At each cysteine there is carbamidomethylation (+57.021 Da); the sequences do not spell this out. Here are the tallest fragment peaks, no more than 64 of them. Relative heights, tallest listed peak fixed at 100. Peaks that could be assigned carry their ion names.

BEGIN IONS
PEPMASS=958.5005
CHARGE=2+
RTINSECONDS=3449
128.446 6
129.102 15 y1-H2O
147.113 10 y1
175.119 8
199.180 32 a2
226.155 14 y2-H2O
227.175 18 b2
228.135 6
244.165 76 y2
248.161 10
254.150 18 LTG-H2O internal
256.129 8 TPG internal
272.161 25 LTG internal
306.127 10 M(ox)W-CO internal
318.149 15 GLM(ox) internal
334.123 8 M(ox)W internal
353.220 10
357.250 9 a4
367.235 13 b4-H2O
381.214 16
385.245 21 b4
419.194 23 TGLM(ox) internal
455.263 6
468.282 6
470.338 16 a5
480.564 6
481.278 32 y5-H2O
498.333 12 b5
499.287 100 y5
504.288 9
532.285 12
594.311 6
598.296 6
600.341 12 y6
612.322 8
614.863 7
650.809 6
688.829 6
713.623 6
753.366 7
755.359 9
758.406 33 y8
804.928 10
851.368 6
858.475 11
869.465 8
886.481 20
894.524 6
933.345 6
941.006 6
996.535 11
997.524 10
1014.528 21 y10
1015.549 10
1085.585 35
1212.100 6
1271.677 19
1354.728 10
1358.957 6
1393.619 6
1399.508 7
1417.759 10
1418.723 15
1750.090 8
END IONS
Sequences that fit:
1. LLTGLM(ox)WAQQGTTPGTPK (confidence 99%)
Modifications: oxidation on M6
Chemical formula: C85H138N22O26S
Calculated monoisotopic mass: 1914.9873 Da
Precursor mass error: -0.5 ppm
Intensity explained: 58%
Cleavages seen: 9 of 17
Source protein: Mannosyl-oligosaccharide glucosidase (MOGS, Q13724)
Location: 115-132
Species: Homo sapiens
Neutral mass: 1914.986 Da

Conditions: The sample is from Homo sapiens. Fragmented using HCD.